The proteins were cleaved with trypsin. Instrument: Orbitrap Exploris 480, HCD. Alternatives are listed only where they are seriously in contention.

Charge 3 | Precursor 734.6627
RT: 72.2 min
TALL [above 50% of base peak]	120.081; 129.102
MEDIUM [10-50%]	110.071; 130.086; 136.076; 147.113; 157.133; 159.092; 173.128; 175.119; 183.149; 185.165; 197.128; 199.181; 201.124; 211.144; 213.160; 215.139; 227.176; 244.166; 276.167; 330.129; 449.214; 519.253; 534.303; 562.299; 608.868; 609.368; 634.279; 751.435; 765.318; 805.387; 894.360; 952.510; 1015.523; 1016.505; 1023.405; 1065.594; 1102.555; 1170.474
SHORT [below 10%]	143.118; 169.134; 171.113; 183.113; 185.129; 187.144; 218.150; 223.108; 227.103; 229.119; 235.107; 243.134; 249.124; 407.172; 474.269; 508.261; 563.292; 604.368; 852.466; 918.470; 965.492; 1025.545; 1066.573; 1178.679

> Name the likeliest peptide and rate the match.
SLIEC[Carbamidomethyl]LNTTFEEMDQDTR (99%)

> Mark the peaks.
imm(F)	120.081
a2	173.128
y1	175.119
b2-H2O	183.113
b2	201.124
y2	276.167
y4	519.253
y5	634.279
y6	765.318
y7	894.360
y8	1023.405
y9	1170.474

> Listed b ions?
b2.

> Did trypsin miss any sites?
None were missed.

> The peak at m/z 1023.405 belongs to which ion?
m/z 1023.405 is identified as y8, representing the last 8 residues (EEMDQDTR), charge 1+.